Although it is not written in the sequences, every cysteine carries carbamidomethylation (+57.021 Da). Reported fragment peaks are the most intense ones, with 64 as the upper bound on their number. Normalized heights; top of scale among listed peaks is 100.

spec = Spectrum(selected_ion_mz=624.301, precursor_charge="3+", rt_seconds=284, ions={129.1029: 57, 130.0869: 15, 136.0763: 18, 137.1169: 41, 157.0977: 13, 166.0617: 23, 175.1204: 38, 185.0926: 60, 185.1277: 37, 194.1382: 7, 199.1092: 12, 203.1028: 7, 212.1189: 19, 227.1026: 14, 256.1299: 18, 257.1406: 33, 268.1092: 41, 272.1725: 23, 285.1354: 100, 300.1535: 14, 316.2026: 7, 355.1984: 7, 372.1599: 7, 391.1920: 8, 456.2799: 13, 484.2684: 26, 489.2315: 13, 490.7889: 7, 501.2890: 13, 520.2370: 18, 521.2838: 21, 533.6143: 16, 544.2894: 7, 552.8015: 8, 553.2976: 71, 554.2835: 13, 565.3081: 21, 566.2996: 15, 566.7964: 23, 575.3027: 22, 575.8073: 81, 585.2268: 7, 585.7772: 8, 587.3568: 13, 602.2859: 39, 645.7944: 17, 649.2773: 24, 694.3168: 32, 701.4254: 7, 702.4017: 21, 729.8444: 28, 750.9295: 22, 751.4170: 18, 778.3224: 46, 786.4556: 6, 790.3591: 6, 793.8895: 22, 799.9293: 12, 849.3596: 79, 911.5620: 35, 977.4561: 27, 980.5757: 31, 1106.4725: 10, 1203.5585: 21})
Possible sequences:
1. FHKAPSPEKAEEESER	probable
Theoretical neutral mass: 1869.8857 Da; Share of listed intensity explained: 39%; Bonds covered: 12 of 15; Stretches of unproven order: F1-H2, P7-E8, S14-E15
Labelled peaks: y(1) 175.12, internal APS 256.13, a(2) 257.14, b(2) 285.14, internal PEK 355.20, y(3) 391.19, b(4) 484.27, y(8)^2 489.23, y(4) 520.24, y(10)^2 602.29, y(11)^2 645.79, y(5) 649.28, y(12)^2 694.32, y(13)^2 729.84, y(6) 778.32, y(14)^2 793.89, y(7) 849.36, y(8) 977.46, y(10) 1203.56

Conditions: The sample is from Homo sapiens. Precursor fragmentation: HCD.